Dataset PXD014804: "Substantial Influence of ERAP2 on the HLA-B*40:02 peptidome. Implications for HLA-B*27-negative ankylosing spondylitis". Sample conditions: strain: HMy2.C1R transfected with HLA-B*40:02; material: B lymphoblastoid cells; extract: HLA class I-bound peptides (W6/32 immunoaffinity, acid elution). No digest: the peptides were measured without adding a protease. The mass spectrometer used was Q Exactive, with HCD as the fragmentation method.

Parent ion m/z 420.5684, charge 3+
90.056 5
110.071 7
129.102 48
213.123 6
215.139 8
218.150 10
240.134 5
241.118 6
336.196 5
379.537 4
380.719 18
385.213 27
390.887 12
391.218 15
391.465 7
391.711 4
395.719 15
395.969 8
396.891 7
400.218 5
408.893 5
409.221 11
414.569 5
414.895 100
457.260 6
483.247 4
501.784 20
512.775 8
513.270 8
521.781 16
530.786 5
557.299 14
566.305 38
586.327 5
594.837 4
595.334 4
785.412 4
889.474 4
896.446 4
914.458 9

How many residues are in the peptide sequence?
10 amino acid residues.

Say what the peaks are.
y1 +A at 90.056; y2 +K at 218.150; y6^2 at 380.719; y7 +E at 889.474; y8^2 +I at 501.784; y9^2 +E at 566.305; b6 at 785.412; b7 +E at 914.458; b8^2 +K at 521.781; y9-H2O^2 at 557.299; b2-H2O at 240.134; b2-NH3 at 241.118; b4-NH3 at 483.247; b7-H2O at 896.446; b8-H2O^2 at 512.775; b8-NH3^2 at 513.270; precursor-H2O^3 at 414.569; precursor-NH3^3 at 414.895

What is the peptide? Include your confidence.
KEIEEREKKA
Reliability: 99%

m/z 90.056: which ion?
It is y1 at m/z 90.056: the last residue (A), charge 1+.

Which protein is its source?
Ran-specific GTPase-activating protein (RANBP1, P43487), residues 160 to 169.

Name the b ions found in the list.
b6, b7 and b8.

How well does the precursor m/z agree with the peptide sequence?
The m/z calculates to 420.5700, so the error is -3.8 ppm.